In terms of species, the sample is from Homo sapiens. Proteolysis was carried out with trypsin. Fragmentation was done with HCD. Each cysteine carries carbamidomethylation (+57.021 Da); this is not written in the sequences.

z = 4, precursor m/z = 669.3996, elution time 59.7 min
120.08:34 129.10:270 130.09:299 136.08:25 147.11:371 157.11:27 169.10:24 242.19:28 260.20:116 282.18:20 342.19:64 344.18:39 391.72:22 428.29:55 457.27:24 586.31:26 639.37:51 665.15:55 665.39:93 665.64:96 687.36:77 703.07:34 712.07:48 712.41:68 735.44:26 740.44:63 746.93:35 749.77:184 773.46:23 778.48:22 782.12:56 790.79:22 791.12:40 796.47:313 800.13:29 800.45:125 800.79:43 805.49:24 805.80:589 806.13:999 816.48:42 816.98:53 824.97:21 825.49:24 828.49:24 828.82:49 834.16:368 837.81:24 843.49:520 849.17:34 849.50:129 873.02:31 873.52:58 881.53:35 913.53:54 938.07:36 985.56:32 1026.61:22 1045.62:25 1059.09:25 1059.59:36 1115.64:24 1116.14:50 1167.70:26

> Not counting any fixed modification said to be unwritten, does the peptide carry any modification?
Nope.

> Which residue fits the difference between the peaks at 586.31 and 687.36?
The gap comes to 101.05. The residue that fits is threonine (T), residue mass 101.05.

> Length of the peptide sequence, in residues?
It has 23 residues.

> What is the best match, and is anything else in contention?
RGQPFTIILYFRAPVRAFLPALK
Chance of being right: 0.99

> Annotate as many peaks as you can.
m/z 147.11: y1
m/z 260.20: y2
m/z 428.29: y4
m/z 881.53: y15++
m/z 938.07: y16++
m/z 342.19: b3
m/z 586.31: b5
m/z 687.36: b6
m/z 344.18: b6++
m/z 800.45: b7
m/z 913.53: b8
m/z 457.27: b8++
m/z 1026.61: b9
m/z 746.93: b12++
m/z 639.37: b16+++
m/z 712.07: b18+++
m/z 749.77: b19+++
m/z 782.12: b20+++
m/z 805.80: b21+++
m/z 843.49: b22+++
m/z 129.10: y1-H2O
m/z 130.09: y1-NH3
m/z 242.19: y2-H2O
m/z 816.48: y14-NH3++
m/z 873.02: y15-NH3++
m/z 391.72: b7-H2O++
m/z 985.56: b17-NH3++
m/z 1059.09: b18-NH3++
m/z 1115.64: b19-NH3++
m/z 665.15: parent-NH3++++
m/z 169.10: internal AP
m/z 282.18: internal LPA
m/z 120.08: immonium F
m/z 136.08: immonium Y
m/z 665.39: parent-NH3++++ 13C
m/z 665.64: parent-NH3++++ 13C2
m/z 712.41: b18+++ 13C
m/z 806.13: b21+++ 13C
m/z 816.98: y14-NH3++ 13C
m/z 873.52: y15-NH3++ 13C
m/z 1059.59: b18-NH3++ 13C
m/z 1116.14: b19-NH3++ 13C

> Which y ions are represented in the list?
y1, y2, y4, y15 and y16.